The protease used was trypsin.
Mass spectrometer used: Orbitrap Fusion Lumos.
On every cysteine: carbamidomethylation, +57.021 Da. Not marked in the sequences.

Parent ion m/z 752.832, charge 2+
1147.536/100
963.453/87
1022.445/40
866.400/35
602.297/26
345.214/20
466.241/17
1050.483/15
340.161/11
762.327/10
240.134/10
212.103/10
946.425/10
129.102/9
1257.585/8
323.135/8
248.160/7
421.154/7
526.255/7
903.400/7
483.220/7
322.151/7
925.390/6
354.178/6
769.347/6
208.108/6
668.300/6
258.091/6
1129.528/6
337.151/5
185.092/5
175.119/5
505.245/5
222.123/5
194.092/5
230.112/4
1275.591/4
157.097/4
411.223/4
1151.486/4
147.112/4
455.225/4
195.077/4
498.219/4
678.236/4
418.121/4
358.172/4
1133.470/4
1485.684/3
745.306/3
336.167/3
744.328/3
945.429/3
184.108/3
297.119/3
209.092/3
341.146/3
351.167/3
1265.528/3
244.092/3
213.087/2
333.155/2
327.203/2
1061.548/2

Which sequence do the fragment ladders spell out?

Precursor record: m/z 752.832 | charge 2+ | neutral mass 1503.649 Da.

y series | from C-terminus | start H2O + H+ (19.018):
y1 147.112: +128.094 = K
y2 248.160: +101.048 = T
y3 345.214: +97.054 = P
y4 505.245: +160.031 = C(+57.02)
y5 602.297: +97.052 = P
y6 762.327: +160.030 = C(+57.02)
y7 925.390: +163.063 = Y
y8 1022.445: +97.055 = P
y9 1151.486: +129.041 = E
y10 1265.528: +114.042 = N
From the last y ion to the whole peptide (MH+): 239.13 = residues left unassigned

b series read N-terminus first; origin at a proton (1.007):
b? 240.134: +239.127 = residues left unassigned
b? 354.178: +114.044 = N
b? 483.220: +129.042 = E

These singly charged ions give only part of the sequence: <239.127>NEPYCPCPTK.

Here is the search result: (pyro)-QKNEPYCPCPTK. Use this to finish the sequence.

239.127: (pyro)-QK, 239.127 by calculation
Calculated mass 1503.649 Da; observed 1503.649 Da.

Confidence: 99%
Peak identities:
  147.112 y1
  248.160 y2
  345.214 y3
  505.245 y4
  602.297 y5
  762.327 y6
  925.390 y7
  1022.445 y8
  1151.486 y9
  1265.528 y10
  240.134 b2
  354.178 b3
  483.220 b4
  129.102 y1-18
  327.203 y3-18
  745.306 y6-17
  1133.470 y9-18
  222.123 b2-18
  336.167 b3-18
  337.151 b3-17
  455.225 a4
  323.135 NEP-18 internal
  341.146 NEP internal
  418.121 CPC internal
  421.154 PYC internal
  678.236 PYCPC internal